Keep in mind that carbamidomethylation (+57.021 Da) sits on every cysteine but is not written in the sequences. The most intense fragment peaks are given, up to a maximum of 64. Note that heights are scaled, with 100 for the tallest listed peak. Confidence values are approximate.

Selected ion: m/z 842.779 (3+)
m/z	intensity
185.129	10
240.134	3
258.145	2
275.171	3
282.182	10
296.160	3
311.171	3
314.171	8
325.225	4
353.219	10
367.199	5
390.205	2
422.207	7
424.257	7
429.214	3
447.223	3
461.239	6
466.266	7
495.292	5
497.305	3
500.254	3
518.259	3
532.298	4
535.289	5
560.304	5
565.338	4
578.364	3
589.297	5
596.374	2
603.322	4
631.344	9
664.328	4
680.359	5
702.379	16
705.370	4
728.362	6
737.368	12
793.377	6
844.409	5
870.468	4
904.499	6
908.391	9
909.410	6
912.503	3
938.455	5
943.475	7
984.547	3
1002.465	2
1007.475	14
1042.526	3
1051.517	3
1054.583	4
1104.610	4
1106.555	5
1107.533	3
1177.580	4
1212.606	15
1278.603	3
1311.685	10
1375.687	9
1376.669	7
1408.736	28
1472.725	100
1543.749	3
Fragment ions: 275.171 y2, 422.207 y3, 535.289 y4, 664.328 y5, 793.377 y6, 908.391 y7, 1007.475 y8, 1106.555 y9, 1177.580 y10, 589.297 y10++, 1278.603 y11, 1375.687 y12, 1472.725 y13, 1543.749 y14, 185.129 b2, 314.171 b3, 461.239 b4, 560.304 b5, 631.344 b6, 702.379 b7, 870.468 b9, 1054.583 b11, 258.145 y2-NH3, 518.259 y4-NH3, 844.409 y7-CH4SO, 943.475 y8-CH4SO, 1311.685 y12-CH4SO, 1408.736 y13-CH4SO, 728.362 y13-NH3++, 296.160 b3-H2O, 240.134 int(AAP), 282.182 int(PAL), 311.171 int(AAPA), 353.219 int(APAL), 367.199 int(APPT), 390.205 int(LEF), 447.223 int(EFVA), 466.266 int(PPTAV)
Peptide: ALEFVAAPALAPPTAVVDEELM[+15.9949]QK (prob. 0.99)
Molecular formula: C114H184N26O36S
Calculated mass: 2525.3087 Da
Explained intensity: 74%
Cleavages seen: 20 of 23
Observed mass: 2525.315 Da
Peptide ends: one end was not made by the enzyme
Order not shown by the fragments: A1-L2, P8-A9, Q23-K24

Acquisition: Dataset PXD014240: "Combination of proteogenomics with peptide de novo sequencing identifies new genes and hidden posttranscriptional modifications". Sample origin: Sordaria macrospora. The sample: strain: R19027 (wild type); genotype: wild type; genome: PRJNA391581; material: mycelium; time: 7 days; medium: BMM liquid medium; method: trypsin digestion, pH 8. The sample was digested using trypsin.